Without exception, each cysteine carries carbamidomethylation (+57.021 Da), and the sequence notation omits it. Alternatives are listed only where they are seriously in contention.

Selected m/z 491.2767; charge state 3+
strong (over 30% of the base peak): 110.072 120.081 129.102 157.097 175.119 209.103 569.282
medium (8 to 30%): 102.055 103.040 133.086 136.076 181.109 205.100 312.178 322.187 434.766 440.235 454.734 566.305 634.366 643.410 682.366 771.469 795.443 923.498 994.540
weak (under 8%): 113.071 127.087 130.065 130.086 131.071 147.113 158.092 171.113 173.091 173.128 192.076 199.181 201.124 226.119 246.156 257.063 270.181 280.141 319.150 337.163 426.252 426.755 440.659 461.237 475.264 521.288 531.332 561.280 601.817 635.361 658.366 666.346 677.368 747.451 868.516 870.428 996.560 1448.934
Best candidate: (+43.01)-IIAHAQLLEQHR, secure
PTMs: carbamylation on the N-terminus
Molecular formula: C64H106N22O18
Theoretical neutral mass: 1470.8055 Da
Cleavages seen: 11 of 11
Protein match: Multifunctional protein CAD (CAD, P27708)
Protein positions: 843-854
Observed mass: 1470.808 Da
Stretches of unproven order: none
Matched peaks: 102.06 -> immonium E, 110.07 -> immonium H, 129.10 -> a(1), 157.10 -> b(1), 158.09 -> y(1)-NH3, 175.12 -> y(1), 181.11 -> internal AH-CO, 209.10 -> internal AH, 270.18 -> b(2), 280.14 -> internal AHA, 312.18 -> y(2), 322.19 -> internal IAH, 337.16 -> internal HAQ, 440.24 -> y(3), 566.31 -> y(9)^2+, 569.28 -> y(4), 601.82 -> y(10)^2+, 658.37 -> y(11)^2+, 677.37 -> b(6), 682.37 -> y(5), 795.44 -> y(6), 923.50 -> y(7), 994.54 -> y(8)

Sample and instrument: In terms of species, the sample is from Homo sapiens. Experimental condition: material: lung tissue; clinical group: adjacent non-tumor lung; method: label-free LC-MS/MS, Q Exactive, basic reversed-phase fractionation; fraction: bRPLC fraction 01. Digestion: trypsin. These are HCD spectra.